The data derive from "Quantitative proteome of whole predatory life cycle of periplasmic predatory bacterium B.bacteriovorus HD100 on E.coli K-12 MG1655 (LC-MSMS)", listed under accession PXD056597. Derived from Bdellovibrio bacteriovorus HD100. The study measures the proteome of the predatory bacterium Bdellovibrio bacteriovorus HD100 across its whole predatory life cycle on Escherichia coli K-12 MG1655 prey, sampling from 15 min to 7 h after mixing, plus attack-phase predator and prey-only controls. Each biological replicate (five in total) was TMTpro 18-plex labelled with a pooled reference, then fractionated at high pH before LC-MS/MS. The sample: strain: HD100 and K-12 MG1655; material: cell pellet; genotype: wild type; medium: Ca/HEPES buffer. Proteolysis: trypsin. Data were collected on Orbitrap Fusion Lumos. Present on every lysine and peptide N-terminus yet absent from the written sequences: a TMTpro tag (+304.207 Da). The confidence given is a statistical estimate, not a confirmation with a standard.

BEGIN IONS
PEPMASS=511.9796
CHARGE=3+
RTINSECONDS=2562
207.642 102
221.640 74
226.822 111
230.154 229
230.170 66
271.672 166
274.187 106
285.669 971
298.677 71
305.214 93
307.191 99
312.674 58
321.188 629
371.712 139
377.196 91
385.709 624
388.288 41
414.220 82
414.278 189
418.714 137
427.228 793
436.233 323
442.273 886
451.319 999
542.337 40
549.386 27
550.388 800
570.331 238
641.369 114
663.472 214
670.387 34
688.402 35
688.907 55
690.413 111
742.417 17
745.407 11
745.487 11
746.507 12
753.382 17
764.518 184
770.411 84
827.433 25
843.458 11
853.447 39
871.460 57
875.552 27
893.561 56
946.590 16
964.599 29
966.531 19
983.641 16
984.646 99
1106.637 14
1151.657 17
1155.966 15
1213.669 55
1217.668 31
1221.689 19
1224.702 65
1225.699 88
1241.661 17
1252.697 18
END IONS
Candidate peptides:
  HQAETLVK | very high, 99%
Mods: only the fixed ones
Molecular formula: C56[13C]14H118N14[15N]4O19
Monoisotopic mass: 1532.9172 Da
Cleavages seen: 7 of 7
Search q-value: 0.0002
Taxon: Bdellovibrio bacteriovorus
Neutral mass: 1532.917 Da
Peak assignments:
b1++: 221.64
b2++: 285.67
cleaved tag: 305.21
b3-NH3++: 312.67
b3++: 321.19
b4-NH3++: 377.20
b4++: 385.71
a1+: 414.28
b5-H2O++: 427.23
b5++: 436.23
b1+: 442.27
y1+: 451.32
a2+: 542.34
y2+: 550.39
b2+: 570.33
b3+: 641.37
y3+: 663.47
a4+: 742.42
y4-H2O+: 746.51
b4-NH3+: 753.38
y4+: 764.52
b4+: 770.41
a5+: 843.46
b5-H2O+: 853.45
b5+: 871.46
y5-H2O+: 875.55
y5+: 893.56
y6-H2O+: 946.59
y6+: 964.60
b6-H2O+: 966.53